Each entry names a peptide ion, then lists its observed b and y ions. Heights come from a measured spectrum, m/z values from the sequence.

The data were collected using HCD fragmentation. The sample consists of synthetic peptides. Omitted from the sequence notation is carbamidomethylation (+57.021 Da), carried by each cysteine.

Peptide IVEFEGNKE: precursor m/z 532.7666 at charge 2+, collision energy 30
148.060 15 y1
213.160 69 b2
276.155 13 y2
342.202 15 b3
390.198 6 y3
447.220 26 y4
476.225 2 y8(2+)
489.271 2 b4
576.262 19 y5
675.335 1 b6
723.331 38 y6
852.373 100 y7
951.442 24 y8

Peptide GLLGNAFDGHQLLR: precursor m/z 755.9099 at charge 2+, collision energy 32
171.113 25 b2
175.119 26 y1
284.197 15 b3
288.203 15 y2
341.218 6 b4
401.287 18 y3
419.730 4 y7(2+)
455.261 1 b5
493.264 11 y8(2+)
526.298 9 b6
528.783 14 y9(2+)
529.346 24 y4
585.804 14 y10(2+)
614.315 38 y11(2+)
666.405 16 y5
670.857 48 y12(2+)
723.426 87 y6
727.399 2 y13(2+)
788.394 1 b8
838.453 77 y7
982.474 3 b10
985.521 100 y8
1056.558 58 y9
1110.533 4 b11
1170.601 28 y10
1223.617 4 b12
1227.623 75 y11
1336.701 2 b13
1340.707 9 y12

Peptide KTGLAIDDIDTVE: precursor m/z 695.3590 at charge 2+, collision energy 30
148.060 71 y1
247.129 75 y2
348.177 9 y3
400.255 14 b4
407.719 12 b8(2+)
463.203 6 y4
471.293 23 b5
521.774 11 b10(2+)
572.298 44 b11(2+)
584.377 45 b6
699.404 14 b7
814.430 52 b8
927.515 52 b9
1042.542 57 b10
1143.589 100 b11
1242.658 21 b12

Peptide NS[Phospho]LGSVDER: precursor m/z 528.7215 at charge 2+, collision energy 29
175.119 4 y1
282.049 7 b2
304.162 31 y2
419.188 9 y3
518.257 9 y4
605.289 17 y5
662.310 100 y6
775.394 14 y7
942.393 1 y8

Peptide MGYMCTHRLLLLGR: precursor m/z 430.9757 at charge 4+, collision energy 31
175.119 8 y1
189.069 3 b2
232.140 10 y2
345.224 19 y3
352.133 3 b3
413.577 2 y10(3+)
420.793 11 y7(2+)
457.257 9 y11(3+)
458.309 13 y4
489.322 22 y8(2+)
511.611 5 y12(3+)
530.618 13 y13(3+)
539.846 35 y9(2+)
571.393 6 y5
619.861 85 y10(2+)
684.477 6 y6
685.381 100 y11(2+)
766.913 1 y12(2+)

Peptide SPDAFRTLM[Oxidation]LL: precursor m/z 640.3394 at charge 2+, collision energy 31
132.102 12 y1
185.092 29 b2
245.186 39 y2
300.119 45 b3
371.156 21 b4
388.190 7 b7(2+)
392.221 14 y3
444.732 19 b8(2+)
518.250 100 b9(2+)
574.792 10 b10(2+)
596.823 20 y10(2+)
674.326 14 b6
762.454 18 y6
775.373 13 b7
888.457 39 b8
909.523 37 y7
980.560 29 y8
1035.493 86 b9
1095.587 48 y9
1148.577 12 b10

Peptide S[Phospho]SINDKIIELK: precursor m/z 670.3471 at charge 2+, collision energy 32
147.113 67 y1
260.197 100 y2
368.122 8 b3
389.239 24 y3
486.790 25 y8(2+)
502.324 22 y4
543.332 17 y9(2+)
586.848 14 y10(2+)
615.408 33 y5
743.503 21 y6
858.529 23 y7
951.455 4 b8
972.572 84 y8